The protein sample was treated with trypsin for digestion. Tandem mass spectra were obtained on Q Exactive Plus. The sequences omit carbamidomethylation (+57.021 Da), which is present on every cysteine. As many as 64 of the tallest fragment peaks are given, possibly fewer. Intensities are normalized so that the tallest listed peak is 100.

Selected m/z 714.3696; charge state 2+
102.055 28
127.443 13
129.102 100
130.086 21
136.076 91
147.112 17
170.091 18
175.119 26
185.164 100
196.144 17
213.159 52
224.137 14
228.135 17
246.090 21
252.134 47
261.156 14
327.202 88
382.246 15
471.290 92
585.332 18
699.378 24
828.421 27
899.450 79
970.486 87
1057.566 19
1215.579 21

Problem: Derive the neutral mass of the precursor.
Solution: Using (m/z − 1.00728) × 2, the mass is 1426.725 Da.

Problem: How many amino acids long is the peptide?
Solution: 13 residues.

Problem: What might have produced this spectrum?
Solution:
- VLNMAAENNPNIK: 0.99

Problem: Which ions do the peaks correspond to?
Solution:
185.164 → a2
129.102 → y1-H2O
471.290 → y4
327.202 → b3
970.486 → y9
899.450 → y8
213.159 → b2
102.055 → E immonium
828.421 → y7
699.378 → y6
246.090 → internal-NM
1215.579 → y11
130.086 → y1-NH3
585.332 → y5
228.135 → internal-LN
147.112 → y1

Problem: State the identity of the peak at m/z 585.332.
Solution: The ion observed at m/z 585.332 is y5. It represents the last 5 residues (NPNIK), charge 1+.